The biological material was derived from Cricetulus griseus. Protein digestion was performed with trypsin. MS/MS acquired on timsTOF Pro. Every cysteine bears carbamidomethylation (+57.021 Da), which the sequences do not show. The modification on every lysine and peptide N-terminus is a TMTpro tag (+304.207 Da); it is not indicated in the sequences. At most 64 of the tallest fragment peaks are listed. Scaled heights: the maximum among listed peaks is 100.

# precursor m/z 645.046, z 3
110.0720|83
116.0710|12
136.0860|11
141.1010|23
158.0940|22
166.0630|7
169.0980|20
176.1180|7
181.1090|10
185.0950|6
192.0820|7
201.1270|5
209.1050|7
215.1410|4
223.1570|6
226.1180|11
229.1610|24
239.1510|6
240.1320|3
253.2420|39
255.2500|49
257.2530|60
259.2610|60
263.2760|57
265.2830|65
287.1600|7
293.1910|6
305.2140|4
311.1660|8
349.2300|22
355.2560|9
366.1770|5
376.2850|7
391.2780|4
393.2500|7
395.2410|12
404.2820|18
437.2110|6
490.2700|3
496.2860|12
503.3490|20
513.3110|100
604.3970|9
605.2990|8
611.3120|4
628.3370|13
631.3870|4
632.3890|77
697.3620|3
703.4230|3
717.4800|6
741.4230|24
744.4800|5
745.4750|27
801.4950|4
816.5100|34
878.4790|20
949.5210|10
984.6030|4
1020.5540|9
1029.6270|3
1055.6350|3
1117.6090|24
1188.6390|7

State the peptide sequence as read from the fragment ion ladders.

The uncharged mass of the precursor at m/z 645.046 (3+) is 1932.116 Da.

y series from the C-terminal end, starting value H2O + H+ (19.018):
y? 513.3110: +494.2932 = a gap (residues unknown)
y? 628.3370: +115.0260 = D
y? 741.4230: +113.0860 = L/I
y? 878.4790: +137.0560 = H
y? 949.5210: +71.0420 = A
y? 1020.5540: +71.0330 = A
y? 1117.6090: +97.0550 = P
y? 1188.6390: +71.0300 = A
Between the last y ion and the whole peptide (MH+): 744.48 = a gap (residues unknown)

Reading from the N-terminal end, the b series starts at a proton (1.007):
b1 404.2820: +403.2747 = V with the terminal +304.21
b2 503.3490: +99.0670 = V
b3 632.3890: +129.0400 = E
b4 745.4750: +113.0860 = L/I
b5 816.5100: +71.0350 = A
b7 984.6030: +168.0930 = tentatively A + P, order unknown
b8 1055.6350: +71.0320 = A

What the steps support is VVELAPAAHLD[494.2932]; they leave the rest open. Read L as L or I.

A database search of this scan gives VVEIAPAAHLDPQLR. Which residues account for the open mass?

Gap 494.2932 -> PQLR (494.297)
Whole peptide: calculated 1932.112 Da, measured 1932.116.

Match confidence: 99%
Peaks accounted for: y4+ at 513.3110 | imm. H at 110.0720 | b3+ at 632.3890 | b5+ at 816.5100 | b4+ at 745.4750 | y6+ at 741.4230 | y10+ at 1117.6090 | int AP-CO at 141.1010 | y1-NH3+ at 158.0940 | int AP at 169.0980 | b2+ at 503.3490 | y7+ at 878.4790 | b1+ at 404.2820 | y5+ at 628.3370 | y4-NH3+ at 496.2860 | int PQ at 226.1180 | y8+ at 949.5210 | a3+ at 604.3970 | y9+ at 1020.5540 | int PAAHLD at 605.2990 | y11+ at 1188.6390 | a1+ at 376.2850 | int AHLD at 437.2110 | a4+ at 717.4800 | int HLD at 366.1770 | y5-NH3+ at 611.3120 | cleaved tag at 305.2140 | b7+ at 984.6030 | b8+ at 1055.6350 | int APA at 240.1320